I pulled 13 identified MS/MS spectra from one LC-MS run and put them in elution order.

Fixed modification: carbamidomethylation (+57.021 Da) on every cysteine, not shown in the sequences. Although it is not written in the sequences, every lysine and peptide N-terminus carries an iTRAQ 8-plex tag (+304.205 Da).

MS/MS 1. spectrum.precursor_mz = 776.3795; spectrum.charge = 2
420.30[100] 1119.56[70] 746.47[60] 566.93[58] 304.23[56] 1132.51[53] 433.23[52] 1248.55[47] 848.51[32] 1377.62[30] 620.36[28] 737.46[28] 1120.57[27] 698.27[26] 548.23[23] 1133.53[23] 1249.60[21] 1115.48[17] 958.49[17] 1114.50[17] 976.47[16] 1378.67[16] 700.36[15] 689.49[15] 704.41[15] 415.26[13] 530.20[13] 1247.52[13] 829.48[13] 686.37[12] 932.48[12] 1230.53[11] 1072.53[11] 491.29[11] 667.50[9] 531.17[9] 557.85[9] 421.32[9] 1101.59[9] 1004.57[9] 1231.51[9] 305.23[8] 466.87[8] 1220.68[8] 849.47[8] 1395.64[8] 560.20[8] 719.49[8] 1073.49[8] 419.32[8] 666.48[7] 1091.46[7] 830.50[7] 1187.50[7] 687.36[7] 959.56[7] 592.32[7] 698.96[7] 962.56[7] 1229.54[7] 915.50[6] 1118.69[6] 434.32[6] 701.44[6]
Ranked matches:
1. DAEVERDEER 0.99
Mods: only the fixed ones; Observed mass: 1550.744 Da; Residues the ladder does not order: none
Explained peaks: 304.23 is y2, 433.23 is y3, 548.23 is y4, 704.41 is y5, 932.48 is y7, 466.87 is y7(2+), 1132.51 is y9, 566.93 is y9(2+), 420.30 is b1, 491.29 is b2, 620.36 is b3, 719.49 is b4, 848.51 is b5, 1004.57 is b6, 1119.56 is b7, 1248.55 is b8, 1377.62 is b9, 689.49 is b9(2+), 415.26 is y3-H2O, 530.20 is y4-H2O, 686.37 is y5-H2O, 915.50 is y7-NH3, 1114.50 is y9-H2O, 1115.48 is y9-NH3, 557.85 is y9-H2O(2+), 1101.59 is b7-H2O, 1230.53 is b8-H2O, 592.32 is a3, 1220.68 is a8, 421.32 is b1 isotope, 434.32 is y3 isotope, 849.47 is b5 isotope, 1120.57 is b7 isotope, 1133.53 is y9 isotope, 1231.51 is b8-H2O isotope, 1249.60 is b8 isotope, 1378.67 is b9 isotope

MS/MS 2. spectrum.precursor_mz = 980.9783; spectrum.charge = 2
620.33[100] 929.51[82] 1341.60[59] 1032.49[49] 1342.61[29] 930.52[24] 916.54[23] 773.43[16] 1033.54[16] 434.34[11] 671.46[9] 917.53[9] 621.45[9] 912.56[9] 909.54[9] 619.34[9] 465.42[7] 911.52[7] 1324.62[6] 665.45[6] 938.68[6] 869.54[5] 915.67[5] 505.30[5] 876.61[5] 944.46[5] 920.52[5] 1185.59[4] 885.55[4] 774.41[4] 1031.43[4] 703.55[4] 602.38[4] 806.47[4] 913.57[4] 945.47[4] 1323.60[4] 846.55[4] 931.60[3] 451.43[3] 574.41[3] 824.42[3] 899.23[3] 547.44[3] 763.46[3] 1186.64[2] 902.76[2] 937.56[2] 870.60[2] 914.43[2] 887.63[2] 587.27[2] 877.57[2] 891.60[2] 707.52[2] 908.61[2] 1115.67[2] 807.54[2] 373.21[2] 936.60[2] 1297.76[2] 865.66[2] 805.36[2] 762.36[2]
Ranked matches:
1. EADPEADPEEATRAR 0.99
Mods: only the fixed ones; Observed mass: 1959.942 Da; Residues the ladder does not order: P4-E5, A6-D7, P8-E10, A11-R15
Explained peaks: 574.41 is y5, 929.51 is y8, 465.42 is y8(2+), 1115.67 is y10, 1341.60 is y12, 671.46 is y12(2+), 434.34 is b1, 505.30 is b2, 620.33 is b3, 846.55 is b5, 1032.49 is b7, 911.52 is y8-H2O, 1323.60 is y12-H2O, 1324.62 is y12-NH3, 602.38 is b3-H2O, 621.45 is b3 isotope, 930.52 is y8 isotope, 1033.54 is b7 isotope, 1342.61 is y12 isotope

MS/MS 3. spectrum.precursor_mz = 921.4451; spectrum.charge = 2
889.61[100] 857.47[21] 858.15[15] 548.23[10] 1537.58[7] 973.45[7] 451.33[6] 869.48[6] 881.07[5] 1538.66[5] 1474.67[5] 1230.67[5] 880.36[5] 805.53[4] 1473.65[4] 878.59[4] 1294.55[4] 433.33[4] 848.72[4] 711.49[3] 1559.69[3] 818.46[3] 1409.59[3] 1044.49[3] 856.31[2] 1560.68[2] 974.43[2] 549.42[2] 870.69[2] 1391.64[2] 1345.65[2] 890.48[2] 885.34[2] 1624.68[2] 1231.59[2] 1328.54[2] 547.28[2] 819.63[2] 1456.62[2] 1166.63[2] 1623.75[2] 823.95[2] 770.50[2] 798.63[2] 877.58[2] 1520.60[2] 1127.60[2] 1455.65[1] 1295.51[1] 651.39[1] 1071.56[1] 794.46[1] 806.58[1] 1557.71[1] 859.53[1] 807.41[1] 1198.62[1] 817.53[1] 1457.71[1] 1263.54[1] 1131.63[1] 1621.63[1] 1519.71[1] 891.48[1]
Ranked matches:
1. QDYM[Oxidation]DAM[Oxidation]AEK 0.99
Mods: oxidation on M4 and oxidation on M7; Observed mass: 1840.876 Da; Residues the ladder does not order: M4-D5, A8-E9
Explained peaks: 451.33 is y1, 651.39 is y3, 869.48 is y5, 1294.55 is y8, 1409.59 is y9, 548.23 is b2, 711.49 is b3, 973.45 is b5, 1044.49 is b6, 549.42 is b2 isotope, 974.43 is b5 isotope, 1295.51 is y8 isotope

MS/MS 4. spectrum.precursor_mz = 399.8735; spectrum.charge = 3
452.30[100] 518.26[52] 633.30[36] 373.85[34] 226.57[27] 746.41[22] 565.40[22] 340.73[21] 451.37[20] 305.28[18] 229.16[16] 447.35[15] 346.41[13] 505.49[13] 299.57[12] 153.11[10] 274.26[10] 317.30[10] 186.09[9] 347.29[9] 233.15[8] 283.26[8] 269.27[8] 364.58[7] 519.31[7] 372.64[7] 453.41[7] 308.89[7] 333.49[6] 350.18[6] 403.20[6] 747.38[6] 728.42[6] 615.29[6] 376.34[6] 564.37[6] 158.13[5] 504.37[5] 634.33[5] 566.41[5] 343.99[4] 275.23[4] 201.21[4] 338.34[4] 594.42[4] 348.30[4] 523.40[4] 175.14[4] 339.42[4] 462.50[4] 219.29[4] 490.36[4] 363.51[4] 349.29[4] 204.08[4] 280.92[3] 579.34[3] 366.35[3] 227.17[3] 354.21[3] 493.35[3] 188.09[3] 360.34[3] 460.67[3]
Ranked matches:
1. M[Oxidation]IDDEVR 0.99
Mods: oxidation on M1; Observed mass: 1196.599 Da; Residues the ladder does not order: none
Explained peaks: 175.14 is y1, 274.26 is y2, 403.20 is y3, 518.26 is y4, 633.30 is y5, 317.30 is y5(2+), 746.41 is y6, 373.85 is y6(2+), 452.30 is b1, 565.40 is b2, 340.73 is b3(2+), 158.13 is y1-NH3, 453.41 is b1 isotope, 519.31 is y4 isotope, 566.41 is b2 isotope, 634.33 is y5 isotope, 747.38 is y6 isotope

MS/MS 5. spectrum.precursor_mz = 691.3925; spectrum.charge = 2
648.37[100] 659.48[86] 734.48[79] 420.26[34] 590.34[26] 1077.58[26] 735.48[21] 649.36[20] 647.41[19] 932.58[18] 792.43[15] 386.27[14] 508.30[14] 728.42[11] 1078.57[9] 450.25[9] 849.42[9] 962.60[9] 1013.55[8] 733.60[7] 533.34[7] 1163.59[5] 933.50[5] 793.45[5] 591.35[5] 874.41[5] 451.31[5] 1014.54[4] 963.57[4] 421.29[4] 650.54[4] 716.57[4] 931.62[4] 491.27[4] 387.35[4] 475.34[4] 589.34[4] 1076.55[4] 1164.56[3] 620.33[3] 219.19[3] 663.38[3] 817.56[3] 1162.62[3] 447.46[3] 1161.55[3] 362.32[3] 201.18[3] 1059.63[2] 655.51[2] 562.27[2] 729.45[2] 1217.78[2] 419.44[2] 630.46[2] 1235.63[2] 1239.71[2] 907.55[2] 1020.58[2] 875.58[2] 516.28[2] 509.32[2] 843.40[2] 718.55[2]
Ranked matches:
1. DIDPEGK 0.99
Mods: only the fixed ones; Observed mass: 1380.770 Da; Residues the ladder does not order: P4-E5
Explained peaks: 451.31 is y1, 508.30 is y2, 734.48 is y4, 849.42 is y5, 962.60 is y6, 420.26 is b1, 533.34 is b2, 648.37 is b3, 874.41 is b5, 931.62 is b6, 491.27 is y2-NH3, 630.46 is b3-H2O, 728.42 is b4-NH3, 421.29 is b1 isotope, 509.32 is y2 isotope, 649.36 is b3 isotope, 729.45 is b4-NH3 isotope, 735.48 is y4 isotope, 875.58 is b5 isotope, 963.57 is y6 isotope

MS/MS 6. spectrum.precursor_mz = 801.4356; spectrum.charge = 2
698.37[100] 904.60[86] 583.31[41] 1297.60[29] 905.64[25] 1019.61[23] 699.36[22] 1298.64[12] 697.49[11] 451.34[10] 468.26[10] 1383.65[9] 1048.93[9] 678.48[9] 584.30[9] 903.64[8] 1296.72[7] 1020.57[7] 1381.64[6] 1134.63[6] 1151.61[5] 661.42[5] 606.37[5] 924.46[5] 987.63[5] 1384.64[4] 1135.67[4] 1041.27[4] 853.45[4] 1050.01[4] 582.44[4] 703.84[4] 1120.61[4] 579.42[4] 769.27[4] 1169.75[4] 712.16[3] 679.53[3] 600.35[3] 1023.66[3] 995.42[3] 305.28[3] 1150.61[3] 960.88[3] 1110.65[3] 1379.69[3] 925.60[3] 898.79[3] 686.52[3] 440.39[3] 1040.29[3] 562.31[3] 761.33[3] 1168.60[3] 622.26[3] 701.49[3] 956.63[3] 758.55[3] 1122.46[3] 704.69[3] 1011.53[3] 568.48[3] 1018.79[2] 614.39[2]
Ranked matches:
1. YDDPEVQK 0.99
Mods: only the fixed ones; Observed mass: 1600.857 Da; Residues the ladder does not order: P4-E5
Explained peaks: 451.34 is y1, 579.42 is y2, 678.48 is y3, 904.60 is y5, 1019.61 is y6, 468.26 is b1, 583.31 is b2, 698.37 is b3, 924.46 is b5, 1023.66 is b6, 1151.61 is b7, 562.31 is y2-NH3, 661.42 is y3-NH3, 440.39 is a1, 584.30 is b2 isotope, 679.53 is y3 isotope, 699.36 is b3 isotope, 905.64 is y5 isotope, 925.60 is b5 isotope, 1020.57 is y6 isotope

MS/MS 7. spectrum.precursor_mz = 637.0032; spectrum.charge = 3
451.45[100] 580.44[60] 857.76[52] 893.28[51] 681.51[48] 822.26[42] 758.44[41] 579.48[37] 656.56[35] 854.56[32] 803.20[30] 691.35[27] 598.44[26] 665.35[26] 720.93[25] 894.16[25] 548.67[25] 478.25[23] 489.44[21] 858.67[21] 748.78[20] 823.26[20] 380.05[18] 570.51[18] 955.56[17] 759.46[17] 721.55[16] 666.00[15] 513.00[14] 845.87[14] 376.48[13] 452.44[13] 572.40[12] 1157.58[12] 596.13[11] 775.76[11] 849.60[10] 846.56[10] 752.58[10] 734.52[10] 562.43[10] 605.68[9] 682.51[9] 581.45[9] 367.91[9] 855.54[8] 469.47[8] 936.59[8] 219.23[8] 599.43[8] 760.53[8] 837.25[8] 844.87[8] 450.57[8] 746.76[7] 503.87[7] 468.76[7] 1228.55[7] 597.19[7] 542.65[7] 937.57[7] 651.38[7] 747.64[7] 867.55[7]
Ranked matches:
1. ALSDYTSDATEK 0.99
Mods: only the fixed ones; Observed mass: 1907.988 Da; Residues the ladder does not order: S3-D4
Explained peaks: 451.45 is y1, 580.44 is y2, 681.51 is y3, 752.58 is y4, 867.55 is y5, 376.48 is b1, 489.44 is b2, 691.35 is b4, 854.56 is b5, 955.56 is b6, 1157.58 is b8, 579.48 is b8(2+), 1228.55 is b9, 665.35 is b10(2+), 562.43 is y2-H2O, 734.52 is y4-H2O, 849.60 is y5-H2O, 936.59 is y6-H2O, 758.44 is y11-H2O(2+), 513.00 is b7-H2O(2+), 570.51 is b8-H2O(2+), 656.56 is b10-H2O(2+), 720.93 is b11-H2O(2+), 478.25 is b6(2+) or y6(2+), 452.44 is y1 isotope, 581.45 is y2 isotope, 682.51 is y3 isotope, 855.54 is b5 isotope

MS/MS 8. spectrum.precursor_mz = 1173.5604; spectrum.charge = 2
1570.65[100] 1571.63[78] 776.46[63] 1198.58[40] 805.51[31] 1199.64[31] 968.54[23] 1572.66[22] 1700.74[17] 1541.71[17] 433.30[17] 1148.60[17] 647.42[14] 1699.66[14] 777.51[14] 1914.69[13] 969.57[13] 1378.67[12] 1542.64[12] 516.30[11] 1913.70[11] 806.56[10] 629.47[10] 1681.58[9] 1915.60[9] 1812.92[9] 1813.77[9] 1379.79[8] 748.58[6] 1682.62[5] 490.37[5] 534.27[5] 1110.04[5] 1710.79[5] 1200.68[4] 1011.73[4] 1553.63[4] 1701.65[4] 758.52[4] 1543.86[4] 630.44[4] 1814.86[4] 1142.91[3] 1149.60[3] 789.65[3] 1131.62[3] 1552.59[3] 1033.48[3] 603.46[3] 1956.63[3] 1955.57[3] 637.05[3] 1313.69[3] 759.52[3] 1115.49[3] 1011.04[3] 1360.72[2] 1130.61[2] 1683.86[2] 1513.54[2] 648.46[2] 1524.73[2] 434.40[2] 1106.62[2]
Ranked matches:
1. QTLEPCDTEYPAFVSER 0.99
Mods: only the fixed ones; Observed mass: 2345.106 Da; Residues the ladder does not order: P5-C6, T8-E9, P11-F13, V14-R17
Explained peaks: 490.37 is y4, 805.51 is y7, 968.54 is y8, 1198.58 is y10, 1313.69 is y11, 1570.65 is y13, 1699.66 is y14, 1812.92 is y15, 1913.70 is y16, 433.30 is b1, 534.27 is b2, 647.42 is b3, 776.46 is b4, 1033.48 is b6, 1148.60 is b7, 1378.67 is b9, 1541.71 is b10, 1552.59 is y13-H2O, 1553.63 is y13-NH3, 516.30 is b2-H2O, 629.47 is b3-H2O, 758.52 is b4-H2O, 1130.61 is b7-H2O, 1131.62 is b7-NH3, 1360.72 is b9-H2O, 1524.73 is b10-NH3, 748.58 is a4, 434.40 is b1 isotope, 648.46 is b3 isotope, 777.51 is b4 isotope, 806.56 is y7 isotope, 969.57 is y8 isotope, 1149.60 is b7 isotope, 1199.64 is y10 isotope, 1379.79 is b9 isotope, 1542.64 is b10 isotope, 1571.63 is y13 isotope, 1700.74 is y14 isotope, 1813.77 is y15 isotope, 1914.69 is y16 isotope

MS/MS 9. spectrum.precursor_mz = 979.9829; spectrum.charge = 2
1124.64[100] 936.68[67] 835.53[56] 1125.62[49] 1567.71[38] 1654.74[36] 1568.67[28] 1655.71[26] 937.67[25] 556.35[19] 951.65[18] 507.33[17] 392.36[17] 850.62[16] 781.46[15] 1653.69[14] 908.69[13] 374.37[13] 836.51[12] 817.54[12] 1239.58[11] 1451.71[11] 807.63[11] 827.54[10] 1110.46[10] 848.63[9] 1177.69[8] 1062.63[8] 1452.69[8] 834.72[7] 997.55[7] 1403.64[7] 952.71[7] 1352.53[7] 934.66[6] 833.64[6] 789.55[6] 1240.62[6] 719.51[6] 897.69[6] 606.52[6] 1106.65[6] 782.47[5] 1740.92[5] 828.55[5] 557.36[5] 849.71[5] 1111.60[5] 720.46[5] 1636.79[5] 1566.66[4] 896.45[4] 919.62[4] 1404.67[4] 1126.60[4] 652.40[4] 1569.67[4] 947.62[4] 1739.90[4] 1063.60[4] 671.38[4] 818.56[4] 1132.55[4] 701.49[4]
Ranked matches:
1. SPACDPTVGVDFFSR 0.90
Mods: only the fixed ones; Observed mass: 1957.951 Da; Residues the ladder does not order: P2-C4, P6-V8, G9-V10, F12-R15
Explained peaks: 556.35 is y4, 671.38 is y5, 827.54 is y7, 1124.64 is y10, 1239.58 is y11, 1567.71 is y14, 392.36 is b1, 835.53 is b5, 1132.55 is b8, 1403.64 is b11, 1106.65 is y10-H2O, 817.54 is b5-H2O, 807.63 is a5, 557.36 is y4 isotope, 818.56 is b5-H2O isotope, 828.55 is y7 isotope, 836.51 is b5 isotope, 1125.62 is y10 isotope, 1240.62 is y11 isotope, 1404.67 is b11 isotope, 1568.67 is y14 isotope

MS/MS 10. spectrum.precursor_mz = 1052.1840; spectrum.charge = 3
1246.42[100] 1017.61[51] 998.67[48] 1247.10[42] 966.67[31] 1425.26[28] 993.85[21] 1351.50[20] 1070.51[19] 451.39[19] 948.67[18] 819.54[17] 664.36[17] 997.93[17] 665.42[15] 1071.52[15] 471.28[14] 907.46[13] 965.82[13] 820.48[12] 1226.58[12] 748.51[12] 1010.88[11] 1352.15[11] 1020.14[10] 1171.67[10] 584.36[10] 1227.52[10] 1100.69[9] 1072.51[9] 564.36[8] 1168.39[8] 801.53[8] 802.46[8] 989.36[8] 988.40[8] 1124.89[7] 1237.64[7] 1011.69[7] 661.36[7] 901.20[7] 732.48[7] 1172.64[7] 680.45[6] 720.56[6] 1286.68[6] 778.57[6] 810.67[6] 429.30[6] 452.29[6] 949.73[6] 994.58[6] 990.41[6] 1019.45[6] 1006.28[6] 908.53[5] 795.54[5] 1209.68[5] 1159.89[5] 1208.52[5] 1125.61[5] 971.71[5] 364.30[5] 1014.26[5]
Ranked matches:
1. AGLDASPLAADTSYYQGVYSRPIM[Oxidation]NSS 0.90
Mods: oxidation on M24; Observed mass: 3153.530 Da; Residues the ladder does not order: A1-D4, P7-A9, T12-Y15, P22-I23, M24-S27
Explained peaks: 664.36 is y6, 820.48 is y7, 907.46 is y8, 1070.51 is y9, 1226.58 is y11, 1247.10 is y23(2+), 661.36 is b4, 732.48 is b5, 819.54 is b6, 1100.69 is b9, 1171.67 is b10, 1286.68 is b11, 901.20 is b15(2+), 993.85 is b17(2+), 1246.42 is b21(2+), 1351.50 is b23(2+), 1208.52 is y11-H2O, 1209.68 is y11-NH3, 801.53 is b6-H2O, 1168.39 is b20(2+) or y21(2+), 908.53 is y8 isotope, 1071.52 is y9 isotope, 1172.64 is b10 isotope, 1227.52 is y11 isotope

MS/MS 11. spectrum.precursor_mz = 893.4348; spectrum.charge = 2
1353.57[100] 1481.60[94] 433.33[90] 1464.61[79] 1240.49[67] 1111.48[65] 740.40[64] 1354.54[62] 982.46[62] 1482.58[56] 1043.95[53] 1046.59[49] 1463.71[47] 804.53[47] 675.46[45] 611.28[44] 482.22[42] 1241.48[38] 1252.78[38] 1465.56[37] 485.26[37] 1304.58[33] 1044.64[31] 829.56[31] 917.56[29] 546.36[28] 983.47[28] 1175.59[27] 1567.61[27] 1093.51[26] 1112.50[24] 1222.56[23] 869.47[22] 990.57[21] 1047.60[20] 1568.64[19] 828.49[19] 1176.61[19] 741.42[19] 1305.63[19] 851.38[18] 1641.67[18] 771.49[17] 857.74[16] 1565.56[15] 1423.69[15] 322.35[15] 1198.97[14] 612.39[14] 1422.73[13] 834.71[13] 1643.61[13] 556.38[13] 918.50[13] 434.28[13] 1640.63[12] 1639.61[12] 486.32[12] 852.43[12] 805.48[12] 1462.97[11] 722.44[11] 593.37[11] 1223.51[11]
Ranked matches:
1. QLEELEEEFCR 0.99
Mods: only the fixed ones; Observed mass: 1784.855 Da; Residues the ladder does not order: F9-R11
Explained peaks: 482.22 is y3, 611.28 is y4, 740.40 is y5, 869.47 is y6, 982.46 is y7, 1111.48 is y8, 556.38 is y8(2+), 1240.49 is y9, 1353.57 is y10, 433.33 is b1, 546.36 is b2, 675.46 is b3, 804.53 is b4, 917.56 is b5, 1046.59 is b6, 1175.59 is b7, 1304.58 is b8, 593.37 is y4-H2O, 851.38 is y6-H2O, 1093.51 is y8-H2O, 1222.56 is y9-H2O, 434.28 is b1 isotope, 612.39 is y4 isotope, 741.42 is y5 isotope, 805.48 is b4 isotope, 852.43 is y6-H2O isotope, 918.50 is b5 isotope, 983.47 is y7 isotope, 1047.60 is b6 isotope, 1112.50 is y8 isotope, 1176.61 is b7 isotope, 1241.48 is y9 isotope, 1305.63 is b8 isotope, 1354.54 is y10 isotope

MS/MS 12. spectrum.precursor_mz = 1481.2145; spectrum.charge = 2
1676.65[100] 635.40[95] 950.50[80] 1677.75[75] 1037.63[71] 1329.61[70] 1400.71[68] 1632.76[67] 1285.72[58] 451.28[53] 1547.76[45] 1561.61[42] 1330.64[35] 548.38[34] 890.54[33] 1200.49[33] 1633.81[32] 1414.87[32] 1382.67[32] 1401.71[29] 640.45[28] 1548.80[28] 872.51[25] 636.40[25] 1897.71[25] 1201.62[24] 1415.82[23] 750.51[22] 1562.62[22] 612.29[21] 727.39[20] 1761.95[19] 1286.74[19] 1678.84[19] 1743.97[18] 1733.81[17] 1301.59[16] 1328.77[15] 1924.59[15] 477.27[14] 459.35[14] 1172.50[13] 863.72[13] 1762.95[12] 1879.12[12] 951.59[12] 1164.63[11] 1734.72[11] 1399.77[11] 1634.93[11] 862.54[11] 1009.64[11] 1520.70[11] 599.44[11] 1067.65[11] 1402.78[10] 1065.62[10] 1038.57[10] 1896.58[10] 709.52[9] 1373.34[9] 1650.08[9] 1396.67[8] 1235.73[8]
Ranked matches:
1. TAYSYFYEAFEGYDSIDSPK 0.99
Mods: only the fixed ones; Observed mass: 2960.414 Da; Residues the ladder does not order: T1-A2
Explained peaks: 451.28 is y1, 548.38 is y2, 635.40 is y3, 750.51 is y4, 863.72 is y5, 950.50 is y6, 1065.62 is y7, 1285.72 is y9, 1414.87 is y10, 1561.61 is y11, 1632.76 is y12, 1761.95 is y13, 477.27 is b2, 640.45 is b3, 727.39 is b4, 890.54 is b5, 1037.63 is b6, 1200.49 is b7, 1329.61 is b8, 1400.71 is b9, 1547.76 is b10, 1676.65 is b11, 1733.81 is b12, 1396.67 is y10-H2O, 459.35 is b2-H2O, 709.52 is b4-H2O, 872.51 is b5-H2O, 1382.67 is b9-H2O, 612.29 is a3, 862.54 is a5, 1009.64 is a6, 1172.50 is a7, 1301.59 is a8, 636.40 is y3 isotope, 951.59 is y6 isotope, 1038.57 is b6 isotope, 1201.62 is b7 isotope, 1286.74 is y9 isotope, 1330.64 is b8 isotope, 1401.71 is b9 isotope, 1415.82 is y10 isotope, 1548.80 is b10 isotope, 1562.62 is y11 isotope, 1633.81 is y12 isotope, 1677.75 is b11 isotope, 1734.72 is b12 isotope, 1762.95 is y13 isotope

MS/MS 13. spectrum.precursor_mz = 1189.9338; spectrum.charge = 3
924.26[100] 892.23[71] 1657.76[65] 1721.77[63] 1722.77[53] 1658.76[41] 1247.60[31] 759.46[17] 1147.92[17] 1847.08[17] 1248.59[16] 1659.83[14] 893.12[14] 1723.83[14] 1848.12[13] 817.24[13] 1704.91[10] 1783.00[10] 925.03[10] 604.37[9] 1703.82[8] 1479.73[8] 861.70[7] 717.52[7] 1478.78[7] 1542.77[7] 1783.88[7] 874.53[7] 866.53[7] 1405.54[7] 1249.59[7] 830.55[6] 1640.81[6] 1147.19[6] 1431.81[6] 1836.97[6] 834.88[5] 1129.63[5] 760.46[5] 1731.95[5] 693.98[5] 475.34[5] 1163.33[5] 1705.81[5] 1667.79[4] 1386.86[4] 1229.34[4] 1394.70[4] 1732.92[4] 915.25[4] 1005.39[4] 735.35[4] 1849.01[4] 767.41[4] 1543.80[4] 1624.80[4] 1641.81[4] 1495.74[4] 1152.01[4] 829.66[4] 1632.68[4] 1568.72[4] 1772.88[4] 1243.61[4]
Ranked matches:
1. GLEILAERAEM[Oxidation]VVDPETM[Oxidation]PYLDIANQTGR 0.99
Mods: oxidation on M11 and oxidation on M18; Observed mass: 3566.780 Da; Residues the ladder does not order: G1-L2, A6-E10, P19-L21, I23-R29
Explained peaks: 759.46 is y7, 874.53 is y8, 1247.60 is y11, 1394.70 is y12, 1495.74 is y13, 1624.80 is y14, 1721.77 is y15, 861.70 is y15(2+), 1836.97 is y16, 475.34 is b2, 604.37 is b3, 717.52 is b4, 830.55 is b5, 1386.86 is b10, 693.98 is b10(2+), 767.41 is b11(2+), 817.24 is b12(2+), 1731.95 is b13, 866.53 is b13(2+), 1847.08 is b14, 924.26 is b14(2+), 1405.54 is b22(2+), 1478.78 is y13-NH3, 1704.91 is y15-NH3, 1147.92 is y20-NH3(2+), 760.46 is y7 isotope, 1248.59 is y11 isotope, 1479.73 is y13-NH3 isotope, 1705.81 is y15-NH3 isotope, 1722.77 is y15 isotope, 1732.92 is b13 isotope, 1848.12 is b14 isotope

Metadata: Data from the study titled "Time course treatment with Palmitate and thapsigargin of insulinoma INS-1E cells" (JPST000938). Species sampled: Rattus rattus. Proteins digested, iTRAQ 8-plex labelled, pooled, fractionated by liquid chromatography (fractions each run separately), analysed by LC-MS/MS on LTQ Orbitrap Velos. Sample conditions: material: INS-1E insulinoma cells; strain: INS-1E. The proteins had been digested by trypsin. Acquisition details: instrument LTQ Orbitrap Velos, fragmentation CID. Fragments were measured at unit resolution, so match them within 0.5 m/z.